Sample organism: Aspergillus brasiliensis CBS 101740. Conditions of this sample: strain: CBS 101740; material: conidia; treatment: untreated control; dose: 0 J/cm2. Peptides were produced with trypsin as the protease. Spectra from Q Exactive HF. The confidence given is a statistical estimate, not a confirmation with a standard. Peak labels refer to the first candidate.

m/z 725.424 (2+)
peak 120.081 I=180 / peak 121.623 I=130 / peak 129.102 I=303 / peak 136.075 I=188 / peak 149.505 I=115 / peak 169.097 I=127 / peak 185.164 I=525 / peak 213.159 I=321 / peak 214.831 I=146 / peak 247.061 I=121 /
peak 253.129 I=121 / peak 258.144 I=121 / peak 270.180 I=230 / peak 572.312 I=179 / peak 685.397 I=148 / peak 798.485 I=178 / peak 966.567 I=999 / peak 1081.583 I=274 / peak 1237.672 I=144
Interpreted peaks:
ion	m/z
internal PA	169.097
a2	185.164
b2	213.159
b3	270.180
y6	572.312
y7	685.397
y8	798.485
y10	966.567
y11	1081.583
y13	1237.672
Putative peptide: IVGVDPALITPAGAR
Estimated probability: 0.99
Close rivals: none found
Modified residues: none; Elemental formula: C65H112N18O19; Monoisotopic mass: 1448.8351 Da; Share of listed intensity explained: 69%; From protein: Probable Xaa-Pro aminopeptidase P (ASPBRDRAFT_57915, A0A1L9UA78); Location: 111-125; Measured neutral mass: 1448.833 Da